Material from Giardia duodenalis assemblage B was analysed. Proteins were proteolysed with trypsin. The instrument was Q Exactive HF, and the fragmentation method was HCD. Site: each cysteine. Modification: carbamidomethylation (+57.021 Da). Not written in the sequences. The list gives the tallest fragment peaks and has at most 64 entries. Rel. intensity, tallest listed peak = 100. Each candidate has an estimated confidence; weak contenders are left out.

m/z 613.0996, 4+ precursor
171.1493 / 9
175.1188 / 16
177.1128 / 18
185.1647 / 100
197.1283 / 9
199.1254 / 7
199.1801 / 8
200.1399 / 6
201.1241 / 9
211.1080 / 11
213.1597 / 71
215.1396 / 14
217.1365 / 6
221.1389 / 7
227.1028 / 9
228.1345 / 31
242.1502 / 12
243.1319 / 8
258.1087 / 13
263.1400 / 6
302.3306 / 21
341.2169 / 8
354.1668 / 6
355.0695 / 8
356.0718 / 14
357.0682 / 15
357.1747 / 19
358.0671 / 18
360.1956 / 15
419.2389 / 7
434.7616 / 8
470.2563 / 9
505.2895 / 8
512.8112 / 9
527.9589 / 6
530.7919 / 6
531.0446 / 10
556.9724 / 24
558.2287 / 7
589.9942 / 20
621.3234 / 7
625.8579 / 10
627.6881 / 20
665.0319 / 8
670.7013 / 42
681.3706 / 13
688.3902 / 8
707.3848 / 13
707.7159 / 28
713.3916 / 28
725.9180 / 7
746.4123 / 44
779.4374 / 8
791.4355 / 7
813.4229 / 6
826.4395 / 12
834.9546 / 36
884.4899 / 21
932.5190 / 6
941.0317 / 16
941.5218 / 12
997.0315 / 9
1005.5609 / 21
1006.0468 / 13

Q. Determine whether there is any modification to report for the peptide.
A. No modifications to list.

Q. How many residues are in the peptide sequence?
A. 21 amino acid residues.

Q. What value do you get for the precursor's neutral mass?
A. 2448.369 Da, which is the difference m/z − 1.00728 multiplied by 4.

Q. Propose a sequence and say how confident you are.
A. IVVQELVSMLSPERPPFRPVR (0.99)

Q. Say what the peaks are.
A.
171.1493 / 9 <unknown>
175.1188 / 16 <y1+>
177.1128 / 18 <unknown>
185.1647 / 100 <a2+>
197.1283 / 9 <int. PV>
199.1254 / 7 <unknown>
199.1801 / 8 <unknown>
200.1399 / 6 <int. VQ-CO>
201.1241 / 9 <int. LS>
211.1080 / 11 <unknown>
213.1597 / 71 <b2+>
215.1396 / 14 <int. EL-CO>
217.1365 / 6 <unknown>
221.1389 / 7 <unknown>
227.1028 / 9 <int. PE>
228.1345 / 31 <int. VQ>
242.1502 / 12 <unknown>
243.1319 / 8 <int. EL>
258.1087 / 13 <int. QE>
263.1400 / 6 <unknown>
302.3306 / 21 <unknown>
341.2169 / 8 <unknown>
354.1668 / 6 <unknown>
355.0695 / 8 <unknown>
356.0718 / 14 <unknown>
357.0682 / 15 <unknown>
357.1747 / 19 <int. VQE>
358.0671 / 18 <unknown>
360.1956 / 15 <unknown>
419.2389 / 7 <unknown>
434.7616 / 8 <y7++>
470.2563 / 9 <unknown>
505.2895 / 8 <unknown>
512.8112 / 9 <y8++>
527.9589 / 6 <y13+++>
530.7919 / 6 <unknown>
531.0446 / 10 <unknown>
556.9724 / 24 <y14+++>
558.2287 / 7 <unknown>
589.9942 / 20 <y15+++>
621.3234 / 7 <unknown>
625.8579 / 10 <y10++>
627.6881 / 20 <y16+++>
665.0319 / 8 <unknown>
670.7013 / 42 <y17+++>
681.3706 / 13 <unknown>
688.3902 / 8 <unknown>
707.3848 / 13 <unknown>
707.7159 / 28 <unknown>
713.3916 / 28 <y18+++>
725.9180 / 7 <y12++>
746.4123 / 44 <y19+++>
779.4374 / 8 <y20+++>
791.4355 / 7 <b14++>
813.4229 / 6 <unknown>
826.4395 / 12 <y14-NH3++>
834.9546 / 36 <y14++>
884.4899 / 21 <y15++>
932.5190 / 6 <y16-NH3++>
941.0317 / 16 <y16++>
941.5218 / 12 <unknown>
997.0315 / 9 <y17-NH3++>
1005.5609 / 21 <y17++>
1006.0468 / 13 <unknown>